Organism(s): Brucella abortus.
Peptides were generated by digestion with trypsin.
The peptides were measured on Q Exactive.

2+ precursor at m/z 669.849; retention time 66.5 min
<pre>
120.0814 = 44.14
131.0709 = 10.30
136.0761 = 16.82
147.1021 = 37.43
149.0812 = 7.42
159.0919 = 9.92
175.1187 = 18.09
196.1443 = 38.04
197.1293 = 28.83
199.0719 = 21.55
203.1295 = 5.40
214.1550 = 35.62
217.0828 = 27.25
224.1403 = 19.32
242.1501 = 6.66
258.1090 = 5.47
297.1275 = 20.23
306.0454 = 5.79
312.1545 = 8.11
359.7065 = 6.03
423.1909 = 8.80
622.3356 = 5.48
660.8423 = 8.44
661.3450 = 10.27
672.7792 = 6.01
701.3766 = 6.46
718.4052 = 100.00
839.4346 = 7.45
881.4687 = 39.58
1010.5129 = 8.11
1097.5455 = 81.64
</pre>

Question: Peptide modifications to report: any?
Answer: No, there is none to report.

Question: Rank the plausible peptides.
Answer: {"QLSEYPFWLR": "99%"}

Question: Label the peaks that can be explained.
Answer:
175.1187	y1
718.4052	y5
359.7065	y5^2
881.4687	y6
1010.5129	y7
1097.5455	y8
242.1501	b2
701.3766	y5-NH3
224.1403	b2-H2O
312.1545	b3-NH3
214.1550	a2
660.8423	parent-H2O^2
199.0719	int(SE-H2O)
217.0828	int(SE)
120.0814	imm F
136.0761	imm Y
159.0919	imm W
661.3450	parent-H2O^2+i

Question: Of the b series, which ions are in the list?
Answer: b2.

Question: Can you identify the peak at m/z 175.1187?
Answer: mz=175.1187; ion=y1; description=the last residue (R), charge 1+

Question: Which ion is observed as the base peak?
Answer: m/z: 718.4052 | Ion: y5 | Description: the last 5 residues (PFWLR), charge 1+

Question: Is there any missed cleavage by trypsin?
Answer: The peptide contains none.